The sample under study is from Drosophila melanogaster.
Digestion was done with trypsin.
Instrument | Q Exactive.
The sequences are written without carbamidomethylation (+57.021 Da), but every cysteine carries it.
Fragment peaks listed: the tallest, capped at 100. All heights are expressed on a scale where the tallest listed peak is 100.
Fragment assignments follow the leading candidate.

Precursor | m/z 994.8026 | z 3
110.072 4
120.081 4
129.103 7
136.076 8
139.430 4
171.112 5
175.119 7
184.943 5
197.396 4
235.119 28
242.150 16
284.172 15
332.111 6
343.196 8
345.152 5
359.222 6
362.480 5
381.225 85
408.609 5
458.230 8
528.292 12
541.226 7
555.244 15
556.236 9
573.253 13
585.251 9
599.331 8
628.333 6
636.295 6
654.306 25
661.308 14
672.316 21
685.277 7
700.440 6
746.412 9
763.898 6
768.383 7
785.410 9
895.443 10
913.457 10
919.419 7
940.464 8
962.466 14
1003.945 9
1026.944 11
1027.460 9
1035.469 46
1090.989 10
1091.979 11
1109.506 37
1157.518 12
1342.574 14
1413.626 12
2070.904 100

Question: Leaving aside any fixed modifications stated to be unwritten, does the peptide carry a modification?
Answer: Yes (oxidation on M18).

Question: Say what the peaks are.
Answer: y2+ +HK at 284.17; y3+ +P at 381.23; y4+ +F at 528.29; y5+ +A at 599.33; y8+ +SEF at 962.47; y9+ +M[Oxidation] at 1109.51; y17++ at 1035.47; b3+ +AGL at 242.15; b4+ +T at 343.20; b5+ +D at 458.23; b6+ +D at 573.25; b7+ +V at 672.32; b8+ +L at 785.41; b9+ +Q at 913.46; y1-H2O+ at 129.10; y17-NH3++ at 1026.94; y18-NH3++ at 1090.99; b6-H2O+ at 555.24; b7-H2O+ at 654.31; b9-H2O+ at 895.44; int(GL) at 171.11; int(PH) at 235.12; int(TDD) at 332.11; int(PTEEQ) at 585.25; immonium H at 110.07; immonium F at 120.08; immonium Y at 136.08

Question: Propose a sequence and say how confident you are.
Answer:
- AGLTDDVLQPTEEQYNVM[Oxidation]SEFAFPHK: 99%